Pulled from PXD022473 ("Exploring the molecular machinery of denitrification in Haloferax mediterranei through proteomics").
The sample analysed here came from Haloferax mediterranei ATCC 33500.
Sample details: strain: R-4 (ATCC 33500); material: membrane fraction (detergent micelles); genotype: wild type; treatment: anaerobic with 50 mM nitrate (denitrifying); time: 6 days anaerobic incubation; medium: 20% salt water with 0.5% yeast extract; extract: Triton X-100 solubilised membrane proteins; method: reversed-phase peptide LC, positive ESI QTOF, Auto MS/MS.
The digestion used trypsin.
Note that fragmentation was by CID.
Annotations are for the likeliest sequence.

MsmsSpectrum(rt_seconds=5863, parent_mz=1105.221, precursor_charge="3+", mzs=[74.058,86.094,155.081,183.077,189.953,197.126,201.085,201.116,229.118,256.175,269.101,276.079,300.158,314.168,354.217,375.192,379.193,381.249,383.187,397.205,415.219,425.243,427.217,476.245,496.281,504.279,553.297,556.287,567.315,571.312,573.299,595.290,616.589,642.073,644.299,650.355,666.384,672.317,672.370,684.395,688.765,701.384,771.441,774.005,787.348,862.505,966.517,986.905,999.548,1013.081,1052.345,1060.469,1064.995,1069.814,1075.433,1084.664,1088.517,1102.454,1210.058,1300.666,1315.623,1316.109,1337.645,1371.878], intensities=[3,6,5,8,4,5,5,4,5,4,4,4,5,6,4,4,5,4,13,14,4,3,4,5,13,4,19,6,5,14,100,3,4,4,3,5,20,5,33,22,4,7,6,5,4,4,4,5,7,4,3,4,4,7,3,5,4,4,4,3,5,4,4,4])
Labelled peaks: y3 +NNK = 375.19 | y4 +T = 476.25 | y5 +P = 573.30 | y6 +V = 672.37 | y7 +V = 771.44 | y9 +DL = 999.55 | y12++ +SNV = 650.36 | y24++ = 1315.62 | b2 +EA = 201.09 | b3 +I = 314.17 | b4 +T = 415.22 | b6 +VG = 571.31 | b7 +I = 684.40 | b2-H2O = 183.08 | b4-H2O = 397.21 | b5-H2O = 496.28 | b6-H2O = 553.30 | b7-H2O = 666.38 | b9-H2O = 862.51 | internal PV = 197.13 | internal DL = 229.12 | internal PVIA = 381.25 | internal PVIAMC(+57.02) = 672.32 | immonium L/I = 86.09
Shortlist:
  EAITVGIPVIAMC(+57.02)DSNNQTSNVDLVVPTNNK - 90%
Elemental formula: C139H233N39O50S2
Matched intensity: 64%
From protein: Small ribosomal subunit protein uS2 (rps2P, I3R899)
Protein's organism: Haloferax mediterranei
Observed mass: 3312.641 Da
Order not fixed by the main ion series: E1-A2, V5-G6, P8-T19, S20-V22, D23-L24, N29-K31